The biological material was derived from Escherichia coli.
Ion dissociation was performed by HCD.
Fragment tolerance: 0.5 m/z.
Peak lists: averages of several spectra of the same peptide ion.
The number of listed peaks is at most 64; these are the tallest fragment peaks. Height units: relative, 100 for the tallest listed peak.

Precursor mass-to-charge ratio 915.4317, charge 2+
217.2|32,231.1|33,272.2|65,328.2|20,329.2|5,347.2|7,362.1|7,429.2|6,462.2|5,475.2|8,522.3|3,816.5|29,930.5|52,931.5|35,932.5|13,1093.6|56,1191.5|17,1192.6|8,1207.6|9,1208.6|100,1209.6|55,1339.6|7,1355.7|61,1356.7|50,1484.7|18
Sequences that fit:
1. LMTEFN(deam)YNSVMQVPR [0.95]
Molecular formula: C80H124N20O25S2
Calculated mass: 1828.8488 Da
Bond coverage: 7 of 14
Protein match: Large ribosomal subunit protein uL5 (rplE, P62399)
Protein positions: 16-30
Species: Escherichia coli
Order not shown by the fragments: L1-T3, S9-V13, P14-R15
Fragment annotation: a2 = 217.2, y2 = 272.2, b3-H2O = 328.2, b4 = 475.2, y7 = 816.5, y8 = 930.5, y8 isotope = 931.5, y9 = 1093.6, y10-NH3 = 1191.5, y10-NH3 isotope = 1192.6, y10 = 1208.6, y10 isotope = 1209.6, y11 = 1355.7, y11 isotope = 1356.7, y12 = 1484.7